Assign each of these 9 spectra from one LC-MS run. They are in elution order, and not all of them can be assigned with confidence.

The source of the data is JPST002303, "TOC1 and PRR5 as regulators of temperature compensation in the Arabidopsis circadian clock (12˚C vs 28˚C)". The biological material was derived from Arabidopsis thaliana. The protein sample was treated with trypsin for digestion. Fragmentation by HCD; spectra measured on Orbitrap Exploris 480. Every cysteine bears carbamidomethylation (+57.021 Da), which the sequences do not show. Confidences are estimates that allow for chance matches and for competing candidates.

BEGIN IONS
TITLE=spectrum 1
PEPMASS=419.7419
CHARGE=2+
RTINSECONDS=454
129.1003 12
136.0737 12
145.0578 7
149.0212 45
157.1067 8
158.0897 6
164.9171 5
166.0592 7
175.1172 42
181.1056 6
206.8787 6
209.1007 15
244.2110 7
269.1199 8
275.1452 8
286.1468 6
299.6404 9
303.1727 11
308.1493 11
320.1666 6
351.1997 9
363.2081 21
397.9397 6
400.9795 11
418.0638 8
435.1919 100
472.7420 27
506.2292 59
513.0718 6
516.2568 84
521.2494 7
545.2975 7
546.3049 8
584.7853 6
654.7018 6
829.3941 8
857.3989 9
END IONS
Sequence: none found

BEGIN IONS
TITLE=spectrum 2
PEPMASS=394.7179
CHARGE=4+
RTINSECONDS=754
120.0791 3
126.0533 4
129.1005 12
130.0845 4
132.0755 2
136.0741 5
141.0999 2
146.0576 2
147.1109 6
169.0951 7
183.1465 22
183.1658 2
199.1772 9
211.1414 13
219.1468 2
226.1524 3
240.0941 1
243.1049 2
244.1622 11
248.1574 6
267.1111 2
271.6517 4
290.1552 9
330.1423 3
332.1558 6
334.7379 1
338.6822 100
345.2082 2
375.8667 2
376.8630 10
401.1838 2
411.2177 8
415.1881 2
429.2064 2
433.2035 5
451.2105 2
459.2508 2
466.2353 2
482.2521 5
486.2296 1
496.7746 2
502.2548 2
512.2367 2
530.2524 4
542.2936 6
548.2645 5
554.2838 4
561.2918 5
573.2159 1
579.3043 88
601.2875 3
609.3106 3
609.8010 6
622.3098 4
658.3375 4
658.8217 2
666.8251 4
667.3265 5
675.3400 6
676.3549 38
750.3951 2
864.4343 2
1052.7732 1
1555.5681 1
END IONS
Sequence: LINQDKNKYNTPK [99%]
Molecular formula: C69H114N20O22 | Calculated mass: 1574.8417 Da | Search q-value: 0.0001 | Order taken from the database: N3-Q4
What each peak is: y1-H2O (129.1005), y2 (244.1622), a2 (199.1772), b10+++ (411.2177), y1 (147.1109), y10-NH3++ (609.8010), y11++ (675.3400), y11-NH3++ iso1 (667.3265), imm. Y (136.0741), y9++ (554.2838), b11-NH3++ (658.3375), y5 (622.3098), y11-NH3++ (666.8251), y1-NH3 (130.0845), y2-H2O (226.1524), y10-H2O++ (609.3106), y4 (459.2508), y3 (345.2082), y7 (864.4343), y8++ (496.7746), y6 (750.3951)
Looks chimeric with: IPPAYTK/2 at m/z 395.23, with b2 (211.1414), y2 (248.1574), y4 (482.2521), b5 (542.2936), y5 (579.3043), y6 (676.3549)

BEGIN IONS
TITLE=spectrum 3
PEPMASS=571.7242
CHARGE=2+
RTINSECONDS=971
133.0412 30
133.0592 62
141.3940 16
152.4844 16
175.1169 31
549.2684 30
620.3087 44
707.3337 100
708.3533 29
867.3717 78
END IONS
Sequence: DCCSATCLR [90%]
Molecular formula: C41H71N15O17S3 | Calculated mass: 1141.4314 Da | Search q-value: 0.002 | Order taken from the database: D1-C2, C3-S4, A5-L8
What each peak is: y7 (867.3717), y5 (620.3087), y1 (175.1169), imm. C(cam) (133.0412)

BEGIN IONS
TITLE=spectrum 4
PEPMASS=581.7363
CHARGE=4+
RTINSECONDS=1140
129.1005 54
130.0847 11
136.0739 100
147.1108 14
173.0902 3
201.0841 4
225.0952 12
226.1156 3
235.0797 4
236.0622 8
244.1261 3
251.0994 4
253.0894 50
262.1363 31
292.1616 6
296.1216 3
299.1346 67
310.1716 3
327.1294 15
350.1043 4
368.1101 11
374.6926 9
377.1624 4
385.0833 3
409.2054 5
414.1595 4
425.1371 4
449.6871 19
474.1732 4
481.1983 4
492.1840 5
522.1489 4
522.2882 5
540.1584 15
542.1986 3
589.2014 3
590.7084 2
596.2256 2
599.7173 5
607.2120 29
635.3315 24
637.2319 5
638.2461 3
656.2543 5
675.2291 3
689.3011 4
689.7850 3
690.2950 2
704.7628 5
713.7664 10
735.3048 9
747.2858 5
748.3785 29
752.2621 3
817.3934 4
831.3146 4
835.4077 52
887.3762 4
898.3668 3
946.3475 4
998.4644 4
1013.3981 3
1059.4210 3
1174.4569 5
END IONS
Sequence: not identified

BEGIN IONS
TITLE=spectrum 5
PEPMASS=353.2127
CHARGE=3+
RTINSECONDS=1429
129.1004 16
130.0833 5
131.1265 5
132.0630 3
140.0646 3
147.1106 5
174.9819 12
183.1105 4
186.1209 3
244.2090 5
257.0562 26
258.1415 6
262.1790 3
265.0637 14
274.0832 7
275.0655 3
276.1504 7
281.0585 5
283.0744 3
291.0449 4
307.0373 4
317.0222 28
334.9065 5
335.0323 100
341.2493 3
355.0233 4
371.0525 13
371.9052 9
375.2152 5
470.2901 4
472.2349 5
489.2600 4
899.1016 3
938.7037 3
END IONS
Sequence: KVLEVNVEK [90%]
Molecular formula: C47H84N12O15 | Calculated mass: 1056.6179 Da | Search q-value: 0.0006 | Order taken from the database: K1-L3
What each peak is: y1-H2O (129.1004), y2 (276.1504), y2-H2O (258.1415), y3 (375.2152), y1-NH3 (130.0833), y1 (147.1106), y4-NH3 (472.2349), b4 (470.2901), y4 (489.2600), b3 (341.2493)

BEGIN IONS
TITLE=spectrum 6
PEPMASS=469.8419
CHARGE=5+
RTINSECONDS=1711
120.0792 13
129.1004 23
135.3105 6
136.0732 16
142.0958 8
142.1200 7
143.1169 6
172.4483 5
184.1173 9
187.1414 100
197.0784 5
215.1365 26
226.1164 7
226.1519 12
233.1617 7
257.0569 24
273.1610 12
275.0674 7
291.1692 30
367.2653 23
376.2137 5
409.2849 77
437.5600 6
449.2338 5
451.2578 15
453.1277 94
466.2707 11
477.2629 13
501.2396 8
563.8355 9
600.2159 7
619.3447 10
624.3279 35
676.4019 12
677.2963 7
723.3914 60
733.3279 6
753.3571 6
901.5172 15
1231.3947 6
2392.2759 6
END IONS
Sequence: LTSHNCYSQQPKPQPIKYR [90%]
Molecular formula: C103H161N31O30S | Calculated mass: 2344.1746 Da | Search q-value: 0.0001 | Order taken from the database: L1-T2, S3-Q10, P11-K12, P13-Q14, P15-I16, K17-R19
What each peak is: a2 (187.1414), b2 (215.1365), imm. Y (136.0732), y7++ (451.2578), y7 (901.5172), y5 (676.4019), y3 (466.2707), y10-NH3++ (619.3447), y9++ (563.8355)
Looks chimeric with: TIVFTQTK/2 at m/z 469.27, with y3 (376.2137), y4 (477.2629), y5 (624.3279), y6 (723.3914)

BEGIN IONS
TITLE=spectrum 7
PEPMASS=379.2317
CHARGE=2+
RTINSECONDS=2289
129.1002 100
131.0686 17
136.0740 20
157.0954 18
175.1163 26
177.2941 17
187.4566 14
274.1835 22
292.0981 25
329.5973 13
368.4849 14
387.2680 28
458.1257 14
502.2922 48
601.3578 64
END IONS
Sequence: GVVDLVR [99%]
Molecular formula: C33H60N10O10 | Calculated mass: 756.4494 Da | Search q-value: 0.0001 | Order taken from the database: G1-V2
What each peak is: a2 (129.1002), y5 (601.3578), y4 (502.2922), y3 (387.2680), y1 (175.1163), y2 (274.1835), b2 (157.0954)

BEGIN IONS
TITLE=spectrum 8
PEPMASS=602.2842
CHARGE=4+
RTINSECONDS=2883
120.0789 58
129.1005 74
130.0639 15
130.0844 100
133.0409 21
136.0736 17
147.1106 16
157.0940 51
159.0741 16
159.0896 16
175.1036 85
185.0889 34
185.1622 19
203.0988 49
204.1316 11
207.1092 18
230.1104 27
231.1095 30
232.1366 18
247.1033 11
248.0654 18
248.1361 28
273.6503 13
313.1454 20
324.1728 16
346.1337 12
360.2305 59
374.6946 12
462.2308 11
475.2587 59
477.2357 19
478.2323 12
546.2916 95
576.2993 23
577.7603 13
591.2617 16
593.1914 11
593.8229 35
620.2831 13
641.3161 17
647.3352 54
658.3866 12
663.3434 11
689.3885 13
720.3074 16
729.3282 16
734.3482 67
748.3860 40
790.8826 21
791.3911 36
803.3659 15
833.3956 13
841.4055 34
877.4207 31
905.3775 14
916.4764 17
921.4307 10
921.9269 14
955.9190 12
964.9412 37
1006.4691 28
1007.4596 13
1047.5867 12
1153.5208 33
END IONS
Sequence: unknown

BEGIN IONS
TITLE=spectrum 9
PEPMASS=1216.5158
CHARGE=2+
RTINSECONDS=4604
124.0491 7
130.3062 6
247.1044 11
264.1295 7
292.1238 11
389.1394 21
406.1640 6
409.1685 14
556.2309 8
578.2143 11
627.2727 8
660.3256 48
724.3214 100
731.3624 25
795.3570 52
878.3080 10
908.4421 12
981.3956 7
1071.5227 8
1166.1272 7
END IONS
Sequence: RCM[+15.9949]IFDCQMHEKYEPESR [40%]; RCMIFDCQM[+15.9949]HEKYEPESR [20%]; other [40%]
These differ only in where the modification sits.
What each peak is under the best match: b5 (724.3214), b5-CH4SO (660.3256), y7 (908.4421)